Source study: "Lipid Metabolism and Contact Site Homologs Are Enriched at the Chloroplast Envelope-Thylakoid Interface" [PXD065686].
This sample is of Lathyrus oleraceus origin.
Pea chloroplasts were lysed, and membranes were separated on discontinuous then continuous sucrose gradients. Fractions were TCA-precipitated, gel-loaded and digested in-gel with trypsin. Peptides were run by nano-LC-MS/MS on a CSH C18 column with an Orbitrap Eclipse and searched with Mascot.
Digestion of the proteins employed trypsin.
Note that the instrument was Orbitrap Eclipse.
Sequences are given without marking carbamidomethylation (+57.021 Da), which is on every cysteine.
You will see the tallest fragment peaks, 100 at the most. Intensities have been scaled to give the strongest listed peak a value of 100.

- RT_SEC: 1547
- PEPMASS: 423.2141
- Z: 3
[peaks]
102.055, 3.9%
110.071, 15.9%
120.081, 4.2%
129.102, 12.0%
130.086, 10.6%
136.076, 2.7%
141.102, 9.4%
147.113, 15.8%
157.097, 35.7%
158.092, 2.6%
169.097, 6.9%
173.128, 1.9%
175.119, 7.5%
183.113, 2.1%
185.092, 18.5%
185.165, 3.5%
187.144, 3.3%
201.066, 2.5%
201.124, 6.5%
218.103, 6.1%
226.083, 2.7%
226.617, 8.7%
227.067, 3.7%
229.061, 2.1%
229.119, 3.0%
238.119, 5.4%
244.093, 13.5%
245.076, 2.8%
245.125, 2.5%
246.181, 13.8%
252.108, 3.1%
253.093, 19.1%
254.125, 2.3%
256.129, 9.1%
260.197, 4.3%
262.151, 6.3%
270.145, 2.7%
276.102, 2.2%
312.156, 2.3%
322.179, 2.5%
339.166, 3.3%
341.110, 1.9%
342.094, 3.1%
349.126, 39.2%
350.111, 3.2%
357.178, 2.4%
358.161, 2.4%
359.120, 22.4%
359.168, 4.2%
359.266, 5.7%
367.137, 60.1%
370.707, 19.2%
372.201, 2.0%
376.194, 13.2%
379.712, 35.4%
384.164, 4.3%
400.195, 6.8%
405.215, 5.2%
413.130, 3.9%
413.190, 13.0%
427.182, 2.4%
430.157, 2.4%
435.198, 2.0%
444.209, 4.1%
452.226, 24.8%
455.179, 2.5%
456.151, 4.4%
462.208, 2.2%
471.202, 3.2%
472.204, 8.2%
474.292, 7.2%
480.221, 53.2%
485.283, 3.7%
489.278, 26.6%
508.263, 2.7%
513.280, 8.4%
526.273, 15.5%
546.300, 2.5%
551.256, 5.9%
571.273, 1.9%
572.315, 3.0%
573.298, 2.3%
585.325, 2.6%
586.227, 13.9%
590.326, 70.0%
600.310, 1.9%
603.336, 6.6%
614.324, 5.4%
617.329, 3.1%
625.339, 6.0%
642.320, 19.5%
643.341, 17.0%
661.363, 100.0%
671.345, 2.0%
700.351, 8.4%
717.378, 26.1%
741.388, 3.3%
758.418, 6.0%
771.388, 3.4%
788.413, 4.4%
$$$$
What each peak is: imm(E) at 102.06; imm(H) at 110.07; y1-H2O at 129.10; y1-NH3 at 130.09; y1 at 147.11; y2 at 246.18; b2 at 253.09; int. NED-H2O at 341.11; b3-H2O at 349.13; b3-NH3 at 350.11; int. EDI at 358.16; int. NED at 359.12; y3 at 359.27; b3 at 367.14; int. ANED at 430.16; a4 at 452.23; b4-H2O at 462.21; int. NEDI at 472.20; y4 at 474.29; b4 at 480.22; b5 at 551.26; y5-H2O at 585.33; y5 at 603.34; y6-NH3 at 700.35; y6 at 717.38; y7-NH3 at 771.39; y7 at 788.41
Proposed peptide: HDNIANEDIVK
ID confidence: confident, 99%
Not ruled out: n/a
Theoretical neutral mass: 1266.6204 Da
Intensity explained: 37%
Bond coverage: 9 of 10
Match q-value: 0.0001
Precursor neutral mass: 1266.620 Da
Residues the ladder does not order: H1-D2